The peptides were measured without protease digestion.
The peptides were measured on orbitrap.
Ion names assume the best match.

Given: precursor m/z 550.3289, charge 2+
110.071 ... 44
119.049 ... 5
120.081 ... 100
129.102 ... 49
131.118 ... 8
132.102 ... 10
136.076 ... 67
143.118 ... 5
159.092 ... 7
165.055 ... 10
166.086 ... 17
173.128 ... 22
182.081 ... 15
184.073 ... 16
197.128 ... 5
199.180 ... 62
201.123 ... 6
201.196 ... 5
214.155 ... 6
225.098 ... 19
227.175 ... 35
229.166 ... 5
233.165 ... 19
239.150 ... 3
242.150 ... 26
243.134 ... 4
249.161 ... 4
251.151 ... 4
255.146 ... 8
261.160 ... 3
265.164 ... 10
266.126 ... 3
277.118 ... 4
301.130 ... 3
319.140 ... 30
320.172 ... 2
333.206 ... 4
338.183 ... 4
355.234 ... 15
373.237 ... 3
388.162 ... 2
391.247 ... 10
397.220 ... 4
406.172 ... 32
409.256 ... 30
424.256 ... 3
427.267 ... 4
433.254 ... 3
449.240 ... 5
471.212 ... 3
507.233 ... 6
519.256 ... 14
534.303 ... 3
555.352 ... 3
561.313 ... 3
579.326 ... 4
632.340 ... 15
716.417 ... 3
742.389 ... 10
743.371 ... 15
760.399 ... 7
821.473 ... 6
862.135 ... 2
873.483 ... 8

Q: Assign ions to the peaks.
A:
110.071  immonium H
136.076  immonium Y
173.128  internal-IS-28
182.081  y1
199.180  a2
201.123  internal-IS
214.155  internal-IQ-28
225.098  internal-SH
227.175  b2
242.150  internal-IQ
301.130  y2-18
319.140  y2
320.172  internal-ISH-18
338.183  internal-ISH
355.234  internal-LIQ
388.162  y3-18
406.172  y3
519.256  y4
632.340  y5
742.389  y6-18
743.371  y6-17
760.399  y6
873.483  y7

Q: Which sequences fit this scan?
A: ILIQIISHY
How sure: confident

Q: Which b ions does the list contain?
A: b2.

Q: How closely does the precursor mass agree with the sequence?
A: Taking 550.3291 as the calculated m/z, the error equals -0.4 ppm.

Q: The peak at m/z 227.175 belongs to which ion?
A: m/z 227.175 = b2; the first 2 residues (IL), charge 1+.